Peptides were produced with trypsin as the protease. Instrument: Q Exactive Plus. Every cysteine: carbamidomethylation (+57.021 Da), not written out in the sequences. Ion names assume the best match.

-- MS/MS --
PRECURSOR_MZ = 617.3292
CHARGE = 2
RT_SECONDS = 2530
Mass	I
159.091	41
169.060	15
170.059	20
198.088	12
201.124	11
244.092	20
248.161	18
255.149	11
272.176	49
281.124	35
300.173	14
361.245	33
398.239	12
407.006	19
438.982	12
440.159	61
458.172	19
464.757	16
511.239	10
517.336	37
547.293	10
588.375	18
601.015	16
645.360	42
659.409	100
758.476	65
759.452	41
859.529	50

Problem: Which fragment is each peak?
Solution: 248.161 = y2+ +TK, 361.245 = y3+ +I, 517.336 = y5+ +GV, 588.375 = y6+ +A, 659.409 = y7+ +A, 758.476 = y8+ +V, 859.529 = y9+ +T, 244.092 = b3+ +EGG, 169.060 = b2-H2O+, 458.172 = b5-H2O+, 201.124 = int. TV

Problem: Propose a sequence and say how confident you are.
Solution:
#1 EGGMTVAAGVITK, probability 0.99

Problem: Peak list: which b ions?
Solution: b3.